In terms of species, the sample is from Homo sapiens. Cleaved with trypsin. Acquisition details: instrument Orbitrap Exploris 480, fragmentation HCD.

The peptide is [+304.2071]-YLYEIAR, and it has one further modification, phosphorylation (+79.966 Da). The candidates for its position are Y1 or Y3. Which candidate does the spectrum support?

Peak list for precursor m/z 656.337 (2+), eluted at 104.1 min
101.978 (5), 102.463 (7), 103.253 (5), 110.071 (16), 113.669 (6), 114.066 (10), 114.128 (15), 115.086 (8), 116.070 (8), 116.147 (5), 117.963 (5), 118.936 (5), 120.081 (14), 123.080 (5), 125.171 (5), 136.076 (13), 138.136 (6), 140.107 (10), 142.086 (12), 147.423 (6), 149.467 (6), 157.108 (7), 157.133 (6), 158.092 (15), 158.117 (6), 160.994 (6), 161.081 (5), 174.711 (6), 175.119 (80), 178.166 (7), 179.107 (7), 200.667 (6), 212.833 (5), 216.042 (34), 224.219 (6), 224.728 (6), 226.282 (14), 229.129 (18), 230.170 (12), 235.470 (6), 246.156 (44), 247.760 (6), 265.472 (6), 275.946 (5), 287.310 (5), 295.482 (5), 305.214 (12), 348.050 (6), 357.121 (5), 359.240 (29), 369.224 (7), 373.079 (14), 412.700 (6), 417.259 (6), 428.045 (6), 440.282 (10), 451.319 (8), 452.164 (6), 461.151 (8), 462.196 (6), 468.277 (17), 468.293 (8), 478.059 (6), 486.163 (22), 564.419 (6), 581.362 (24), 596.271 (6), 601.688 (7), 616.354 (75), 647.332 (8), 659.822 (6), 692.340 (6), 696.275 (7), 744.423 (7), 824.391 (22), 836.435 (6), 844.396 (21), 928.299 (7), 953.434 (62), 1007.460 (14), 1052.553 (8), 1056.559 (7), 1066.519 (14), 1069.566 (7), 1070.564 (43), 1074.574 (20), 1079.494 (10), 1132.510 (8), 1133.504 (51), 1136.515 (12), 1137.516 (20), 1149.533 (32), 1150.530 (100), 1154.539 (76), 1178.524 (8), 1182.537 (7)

Y3 bears the modification, and the peptide is [+304.2071]-YLY[+79.9663]EIAR. Y3 accounts for b1 at 468.277, b2 at 581.362 and y6 at 844.396, which Y1 cannot do.

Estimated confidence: 0.99
Matched peaks: 175.12 [y1]; 246.16 [y2]; 359.24 [y3]; 844.40 [y6]; 468.28 [b1]; 581.36 [b2]; 824.39 [b3]; 953.43 [b4]; 1066.52 [b5]; 157.11 [y1-H2O]; 158.09 [y1-NH3]; 229.13 [y2-NH3]; 440.28 [a1]; 647.33 [p-H2O^2]; 486.16 [LY[+79.9663]E internal]; 136.08 [imm(Y)]; 216.04 [imm(Y(ph))]; 305.21 [tag ion]